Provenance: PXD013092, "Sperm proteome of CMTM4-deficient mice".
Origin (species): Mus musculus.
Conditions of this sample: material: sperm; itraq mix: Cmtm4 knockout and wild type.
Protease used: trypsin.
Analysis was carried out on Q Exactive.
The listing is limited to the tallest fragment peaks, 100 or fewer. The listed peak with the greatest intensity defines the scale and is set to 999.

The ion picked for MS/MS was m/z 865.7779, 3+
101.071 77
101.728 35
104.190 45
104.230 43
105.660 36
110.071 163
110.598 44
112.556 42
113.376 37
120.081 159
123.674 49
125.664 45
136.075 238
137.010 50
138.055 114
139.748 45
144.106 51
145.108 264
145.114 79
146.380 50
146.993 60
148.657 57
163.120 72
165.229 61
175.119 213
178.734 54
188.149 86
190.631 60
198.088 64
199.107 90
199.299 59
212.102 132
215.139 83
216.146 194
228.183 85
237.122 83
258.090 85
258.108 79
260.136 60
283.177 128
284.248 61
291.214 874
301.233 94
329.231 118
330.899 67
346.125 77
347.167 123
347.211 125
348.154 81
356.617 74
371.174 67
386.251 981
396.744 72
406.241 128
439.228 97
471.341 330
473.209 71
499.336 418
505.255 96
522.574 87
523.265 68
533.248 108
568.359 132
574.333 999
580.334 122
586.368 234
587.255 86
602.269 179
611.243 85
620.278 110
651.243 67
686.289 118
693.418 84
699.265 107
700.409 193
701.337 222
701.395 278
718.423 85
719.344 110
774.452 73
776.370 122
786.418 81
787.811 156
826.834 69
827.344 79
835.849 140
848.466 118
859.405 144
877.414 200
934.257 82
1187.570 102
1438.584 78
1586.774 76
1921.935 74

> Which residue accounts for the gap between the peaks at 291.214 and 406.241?
The spacing comes out at 115.027. That corresponds to aspartate (D), residue mass 115.027.

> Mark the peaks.
y1 +K[iTRAQ4plex]: 291.214
y2 +D: 406.241
y4 +PA: 574.333
y6 +TV: 774.452
b2 +[iTRAQ4plex]-SD: 347.167
b3 +W: 533.248
b4 +S: 620.278
b5 +V: 719.344
b6 +G: 776.370
b7 +T: 877.414
b11: 1187.570
b4-H2O: 602.269
b5-H2O: 701.337
b7-H2O: 859.405
a3: 505.255
internal PGG: 212.102
internal PGGVQ: 439.228
imm. Q: 101.071
imm. Y: 136.075
whole tag: 145.108

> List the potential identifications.
[iTRAQ4plex]-SDWSVGTPGGVQEITYTVPADK[iTRAQ4plex]
Confidence in the match: 0.99